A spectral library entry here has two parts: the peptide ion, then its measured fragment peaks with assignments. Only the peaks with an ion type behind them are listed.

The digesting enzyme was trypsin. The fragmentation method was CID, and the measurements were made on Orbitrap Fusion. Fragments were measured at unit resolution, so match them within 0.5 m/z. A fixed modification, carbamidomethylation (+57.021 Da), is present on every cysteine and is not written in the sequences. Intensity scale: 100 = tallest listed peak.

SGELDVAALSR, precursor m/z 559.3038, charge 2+
175.1 | 7% = y1
262.2 | 28% = y2
274.1 | 34% = b3
359.2 | 7% = a4
375.2 | 43% = y3
387.2 | 29% = b4
388.3 | 5% = b4 13C
428.3 | 27% = y4-H2O
446.3 | 68% = y4
447.3 | 14% = y4 13C
484.1 | 15% = b5-H2O
485.1 | 7% = b5-H2O 13C
502.3 | 40% = b5
503.3 | 15% = b5 13C
517.4 | 100% = y5
518.4 | 33% = y5 13C
550.6 | 48% = precursor-H2O(2+)
573.3 | 5% = a6
583.3 | 12% = b6-H2O
601.4 | 44% = b6
602.3 | 10% = b6 13C
616.4 | 42% = y6
617.4 | 11% = y6 13C
644.4 | 5% = a7
654.3 | 10% = b7-H2O
672.4 | 35% = b7
673.3 | 10% = b7 13C
725.3 | 5% = b8-H2O
731.5 | 80% = y7
732.4 | 22% = y7 13C
743.5 | 31% = b8
744.5 | 5% = b8 13C
838.5 | 6% = b9-H2O
844.5 | 38% = y8
856.5 | 34% = b9
857.5 | 13% = b9 13C
943.6 | 8% = b10
944.6 | 5% = b10 13C
Estimated probability: 99%

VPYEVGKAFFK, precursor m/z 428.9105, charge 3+
169.1 | 2% = a2
197.2 | 2% = b2
341.0 | 17% = y6-NH3(2+)
396.1 | 77% = y10(3+)
398.7 | 4% = y7(2+)
489.2 | 2% = b4
545.0 | 39% = y9(2+)
593.4 | 100% = y10(2+)
Estimated probability: 99%